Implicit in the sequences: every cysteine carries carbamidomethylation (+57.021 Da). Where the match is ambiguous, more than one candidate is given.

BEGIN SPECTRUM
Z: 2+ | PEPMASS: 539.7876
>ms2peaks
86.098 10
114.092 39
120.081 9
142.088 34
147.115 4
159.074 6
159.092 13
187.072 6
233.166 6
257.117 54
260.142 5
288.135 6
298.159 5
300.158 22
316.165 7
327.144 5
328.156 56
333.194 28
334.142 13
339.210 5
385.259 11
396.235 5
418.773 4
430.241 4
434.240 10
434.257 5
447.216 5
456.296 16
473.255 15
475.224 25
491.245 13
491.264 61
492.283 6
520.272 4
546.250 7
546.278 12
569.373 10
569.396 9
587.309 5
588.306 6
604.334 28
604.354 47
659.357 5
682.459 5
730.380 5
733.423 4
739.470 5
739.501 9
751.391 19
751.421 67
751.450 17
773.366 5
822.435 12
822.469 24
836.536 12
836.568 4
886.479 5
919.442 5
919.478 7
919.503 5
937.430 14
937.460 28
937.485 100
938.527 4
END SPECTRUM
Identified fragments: y1 (147.12), y2 (333.19), y3 (434.24), y4 (491.26), y5 (604.35), y6 (751.42), y7 (822.44), y8 (937.49), b1 (142.09), b2 (257.12), b3 (328.16), b4 (475.22), b5 (588.31), y2-NH3 (316.17), y4-H2O (473.26), y5-NH3 (587.31), y6-H2O (733.42), y8-H2O (919.48), a1 (114.09), a3 (300.16), internal-DA (187.07), internal-TW-CO (260.14), internal-TW (288.14), internal-DAF (334.14), imm(L/I) (86.10), imm(F) (120.08), imm(W) (159.09)
ID: [Acetyl]-VDAFLGTWK
How sure: very high
PTMs: acetylation on the N-terminus
Elemental formula: C52H75N11O14
Calculated mass: 1077.5495 Da
Mass error: +10.3 ppm
Explained intensity: 66%
Cleavages seen: 8 of 8
From protein: Fatty acid-binding protein, heart (FABP3, P05413)
Position in protein: 2-10
Organism: Homo sapiens
Order not shown by the fragments: none

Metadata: Species of origin: Homo sapiens. The protease used was trypsin. The experiment used TripleTOF 5600 as its mass spectrometer.